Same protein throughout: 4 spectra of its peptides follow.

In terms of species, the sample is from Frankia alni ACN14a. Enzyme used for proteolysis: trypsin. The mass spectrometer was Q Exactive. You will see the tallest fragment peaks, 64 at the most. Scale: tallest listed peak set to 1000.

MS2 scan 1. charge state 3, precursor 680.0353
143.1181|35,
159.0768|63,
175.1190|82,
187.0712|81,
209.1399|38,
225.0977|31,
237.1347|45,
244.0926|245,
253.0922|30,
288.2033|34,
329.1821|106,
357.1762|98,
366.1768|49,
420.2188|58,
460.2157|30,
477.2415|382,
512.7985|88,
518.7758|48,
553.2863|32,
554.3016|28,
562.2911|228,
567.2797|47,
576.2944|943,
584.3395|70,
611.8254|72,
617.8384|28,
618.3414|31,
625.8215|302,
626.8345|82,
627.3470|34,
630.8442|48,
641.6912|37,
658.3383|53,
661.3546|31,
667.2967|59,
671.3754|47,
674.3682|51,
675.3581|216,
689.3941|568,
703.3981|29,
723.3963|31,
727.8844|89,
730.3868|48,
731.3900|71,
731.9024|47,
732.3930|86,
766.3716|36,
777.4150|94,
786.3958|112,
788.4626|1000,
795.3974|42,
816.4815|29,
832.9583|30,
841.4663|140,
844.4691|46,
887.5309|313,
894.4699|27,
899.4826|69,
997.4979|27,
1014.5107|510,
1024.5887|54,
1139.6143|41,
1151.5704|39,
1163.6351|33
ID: DAGIKVSDIDHVVLVGGSTR, 0.99
Peak annotations: a2 (159.0768) | y1 (175.1190) | b2 (187.0712) | internal-HV-CO (209.1399) | internal-DH-CO (225.0977) | internal-HV (237.1347) | b3 (244.0926) | internal-DH (253.0922) | a4 (329.1821) | b4 (357.1762) | internal-IDH (366.1768) | y4 (420.2188) | y5-NH3 (460.2157) | y5 (477.2415) | y10++ (512.7985) | b11-H2O++ (567.2797) | b6 (584.3395) | y12-NH3++ (618.3414) | b12++ (625.8215) | y19+++ (641.6912) | b7 (671.3754) | b13++ (675.3581) | y7 (689.3941) | y14++ (727.8844) | b14++ (731.9024) | y15++ (777.4150) | b8 (786.3958) | y8 (788.4626) | y16-NH3++ (832.9583) | y16++ (841.4663) | y9 (887.5309) | b9 (899.4826) | b10 (1014.5107) | y10 (1024.5887) | y11 (1139.6143) | b11 (1151.5704)

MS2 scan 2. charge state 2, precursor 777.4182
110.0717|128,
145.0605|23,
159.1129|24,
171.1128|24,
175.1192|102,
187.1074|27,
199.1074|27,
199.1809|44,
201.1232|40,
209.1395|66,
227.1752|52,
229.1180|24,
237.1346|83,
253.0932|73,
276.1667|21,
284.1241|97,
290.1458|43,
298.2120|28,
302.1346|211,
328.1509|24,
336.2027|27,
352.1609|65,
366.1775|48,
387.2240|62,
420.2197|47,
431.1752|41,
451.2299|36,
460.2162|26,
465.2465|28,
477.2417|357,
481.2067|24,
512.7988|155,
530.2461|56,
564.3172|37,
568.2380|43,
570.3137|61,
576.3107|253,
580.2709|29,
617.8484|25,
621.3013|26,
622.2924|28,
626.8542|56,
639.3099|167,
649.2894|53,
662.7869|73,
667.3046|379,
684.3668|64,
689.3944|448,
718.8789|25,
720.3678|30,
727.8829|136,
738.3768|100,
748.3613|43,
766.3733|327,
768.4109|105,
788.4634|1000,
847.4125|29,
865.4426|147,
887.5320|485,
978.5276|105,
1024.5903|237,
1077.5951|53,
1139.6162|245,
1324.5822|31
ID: VSDIDHVVLVGGSTR, 0.99
Peak annotations: Imm-H (110.0717) | internal-GS (145.0605) | a2 (159.1129) | y1 (175.1192) | b2 (187.1074) | internal-DI-CO (201.1232) | internal-HV-CO (209.1395) | internal-DI (229.1180) | internal-HV (237.1346) | internal-DH (253.0932) | y2 (276.1667) | b3-H2O (284.1241) | b3 (302.1346) | internal-HVV (336.2027) | internal-DHV (352.1609) | internal-IDH (366.1775) | y4 (420.2197) | internal-SDID (431.1752) | internal-DHVV (451.2299) | y5-NH3 (460.2162) | internal-IDHV (465.2465) | y5 (477.2417) | internal-DIDH (481.2067) | y10++ (512.7988) | b5 (530.2461) | y11++ (570.3137) | y6 (576.3107) | y12-H2O++ (617.8484) | y12++ (626.8542) | a6 (639.3099) | b6-H2O (649.2894) | b6 (667.3046) | y13++ (684.3668) | y7 (689.3944) | y14-H2O++ (718.8789) | y14++ (727.8829) | a7 (738.3768) | b7-H2O (748.3613) | b7 (766.3733) | parent-H2O++ (768.4109) | y8 (788.4634) | b8 (865.4426) | y9 (887.5320) | b9 (978.5276) | y10 (1024.5903) | b10 (1077.5951) | y11 (1139.6162)

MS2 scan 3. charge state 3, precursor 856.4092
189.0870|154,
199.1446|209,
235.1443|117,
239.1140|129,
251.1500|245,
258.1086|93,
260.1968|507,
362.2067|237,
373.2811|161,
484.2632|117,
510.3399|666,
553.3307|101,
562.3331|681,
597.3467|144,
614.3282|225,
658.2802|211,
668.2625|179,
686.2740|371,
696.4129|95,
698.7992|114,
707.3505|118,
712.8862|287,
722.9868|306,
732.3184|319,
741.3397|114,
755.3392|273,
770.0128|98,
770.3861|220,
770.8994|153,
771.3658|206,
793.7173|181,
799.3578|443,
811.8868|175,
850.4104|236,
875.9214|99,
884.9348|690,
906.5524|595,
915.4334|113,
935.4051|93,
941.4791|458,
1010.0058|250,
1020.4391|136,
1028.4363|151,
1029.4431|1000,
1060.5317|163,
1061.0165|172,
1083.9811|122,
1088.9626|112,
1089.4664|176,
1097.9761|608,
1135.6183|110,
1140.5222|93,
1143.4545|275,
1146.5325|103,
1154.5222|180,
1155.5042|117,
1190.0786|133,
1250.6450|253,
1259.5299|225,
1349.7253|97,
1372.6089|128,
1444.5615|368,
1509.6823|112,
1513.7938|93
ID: STSGDTHLGGDDWDQRITDHLIK, 0.99
Peak annotations: b2 (189.0870) | internal-TH (239.1140) | internal-HL (251.1500) | b3-H2O (258.1086) | y2 (260.1968) | y3 (373.2811) | y4 (510.3399) | y9-H2O++ (553.3307) | y9++ (562.3331) | a7 (658.2802) | b7-H2O (668.2625) | b7 (686.2740) | y11++ (712.8862) | a8 (771.3658) | y21+++ (793.7173) | b8 (799.3578) | parent-H2O+++ (850.4104) | y15-H2O++ (875.9214) | y15++ (884.9348) | y16++ (941.4791) | y17++ (1010.0058) | b19-H2O++ (1020.4391) | b11 (1028.4363) | b19++ (1029.4431) | y18++ (1060.5317) | b20-H2O++ (1088.9626) | b20-NH3++ (1089.4664) | b20++ (1097.9761) | b12 (1143.4545) | b21++ (1154.5222) | y21++ (1190.0786) | b14 (1444.5615)

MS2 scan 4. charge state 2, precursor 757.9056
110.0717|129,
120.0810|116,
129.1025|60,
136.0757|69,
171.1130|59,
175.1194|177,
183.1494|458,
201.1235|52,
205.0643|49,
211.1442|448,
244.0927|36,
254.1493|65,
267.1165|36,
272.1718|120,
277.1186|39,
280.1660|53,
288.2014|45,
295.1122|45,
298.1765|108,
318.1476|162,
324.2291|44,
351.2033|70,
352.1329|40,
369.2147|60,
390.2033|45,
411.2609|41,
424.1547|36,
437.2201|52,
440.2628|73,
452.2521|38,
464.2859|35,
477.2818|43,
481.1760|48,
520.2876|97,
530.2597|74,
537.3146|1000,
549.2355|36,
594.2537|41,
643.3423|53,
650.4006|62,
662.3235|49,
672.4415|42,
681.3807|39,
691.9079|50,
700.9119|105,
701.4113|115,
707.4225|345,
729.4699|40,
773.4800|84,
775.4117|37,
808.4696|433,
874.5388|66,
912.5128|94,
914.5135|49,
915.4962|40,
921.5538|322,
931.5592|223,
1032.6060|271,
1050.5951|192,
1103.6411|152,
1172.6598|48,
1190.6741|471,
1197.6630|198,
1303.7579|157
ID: LGM(ox)FELTGLPPAPR, 0.99
Peak annotations: Imm-F (120.0810) | b2 (171.1130) | y1 (175.1194) | internal-GM(ox) (205.0643) | b3-CH4SO (254.1493) | internal-M(ox)F-CO (267.1165) | y2 (272.1718) | internal-FE (277.1186) | internal-M(ox)F (295.1122) | b3 (318.1476) | internal-GM(ox)F (352.1329) | internal-TGLP (369.2147) | internal-FEL (390.2033) | internal-M(ox)FE (424.1547) | y4 (440.2628) | internal-GM(ox)FE (481.1760) | y5-NH3 (520.2876) | b5-CH4SO (530.2597) | y5 (537.3146) | b5 (594.2537) | b6-CH4SO (643.3423) | y6 (650.4006) | y7 (707.4225) | y8 (808.4696) | y9 (921.5538) | y10 (1050.5951) | y11 (1197.6630)
Likely also present: IPISATGTTSILALR (2+, m/z 757.45): b2 (211.1442) | y2 (288.2014) | b3 (324.2291) | b4 (411.2609) | y6 (672.4415) | y8 (874.5388) | y9 (931.5592) | y10 (1032.6060) | y11 (1103.6411) | y12 (1190.6741) | y13 (1303.7579)

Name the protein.
Chaperone protein DnaK (dnaK, Q0RBC4).

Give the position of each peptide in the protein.
STSGDTHLGGDDWDQRITDHLIK (192-214), DAGIKVSDIDHVVLVGGSTR (298-317), VSDIDHVVLVGGSTR (303-317), LGMFELTGLPPAPR (427-440).

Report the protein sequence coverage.
57 of its 609 residues (9%).